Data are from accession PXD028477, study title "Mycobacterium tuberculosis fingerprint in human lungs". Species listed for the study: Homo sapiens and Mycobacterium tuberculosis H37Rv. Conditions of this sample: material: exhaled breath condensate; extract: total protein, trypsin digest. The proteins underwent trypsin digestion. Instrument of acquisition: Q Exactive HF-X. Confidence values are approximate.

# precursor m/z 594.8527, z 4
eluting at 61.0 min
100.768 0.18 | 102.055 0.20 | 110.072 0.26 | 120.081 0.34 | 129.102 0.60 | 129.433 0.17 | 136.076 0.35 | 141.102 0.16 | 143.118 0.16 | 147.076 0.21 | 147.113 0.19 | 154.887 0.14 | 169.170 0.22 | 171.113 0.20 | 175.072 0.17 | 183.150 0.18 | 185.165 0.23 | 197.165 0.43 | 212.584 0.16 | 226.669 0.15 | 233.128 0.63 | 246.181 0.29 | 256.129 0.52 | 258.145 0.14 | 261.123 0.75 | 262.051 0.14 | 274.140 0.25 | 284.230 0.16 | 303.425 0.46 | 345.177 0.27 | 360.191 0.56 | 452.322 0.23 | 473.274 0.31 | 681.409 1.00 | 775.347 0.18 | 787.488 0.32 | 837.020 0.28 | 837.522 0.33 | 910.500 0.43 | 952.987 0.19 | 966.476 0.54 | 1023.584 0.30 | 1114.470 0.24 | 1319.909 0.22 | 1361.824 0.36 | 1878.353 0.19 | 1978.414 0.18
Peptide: SSVAVPYVIVPLKIGLHEVEVK (very likely, 90%)
PTMs: none | Precursor error: -0.5 ppm | Matched intensity: 53% | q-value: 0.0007 | Source protein: Complement C3 (C3, Q2UVX4) | Taxon: Bos taurus | Neutral mass: 2375.382 Da | Stretches of unproven order: V5-Y7, I9-V10, P11-K13, G15-E20
Matched peaks:
100.768 0.18 none | 102.055 0.20 immonium E | 110.072 0.26 immonium H | 120.081 0.34 none | 129.102 0.60 y1-H2O | 129.433 0.17 none | 136.076 0.35 immonium Y | 141.102 0.16 none | 143.118 0.16 none | 147.076 0.21 a2 | 147.113 0.19 y1 | 154.887 0.14 none | 169.170 0.22 none | 171.113 0.20 none | 175.072 0.17 b2 | 183.150 0.18 none | 185.165 0.23 none | 197.165 0.43 none | 212.584 0.16 none | 226.669 0.15 none | 233.128 0.63 none | 246.181 0.29 y2 | 256.129 0.52 b3-H2O | 258.145 0.14 int SVA | 261.123 0.75 none | 262.051 0.14 none | 274.140 0.25 b3 | 284.230 0.16 none | 303.425 0.46 none | 345.177 0.27 b4 | 360.191 0.56 int VPY | 452.322 0.23 int PLKI | 473.274 0.31 int PYVI | 681.409 1.00 y12^2 | 775.347 0.18 none | 787.488 0.32 y14^2 | 837.020 0.28 y15^2 | 837.522 0.33 y15^2 13C | 910.500 0.43 y8 | 952.987 0.19 none | 966.476 0.54 none | 1023.584 0.30 y9 | 1114.470 0.24 none | 1319.909 0.22 none | 1361.824 0.36 y12 | 1878.353 0.19 none | 1978.414 0.18 none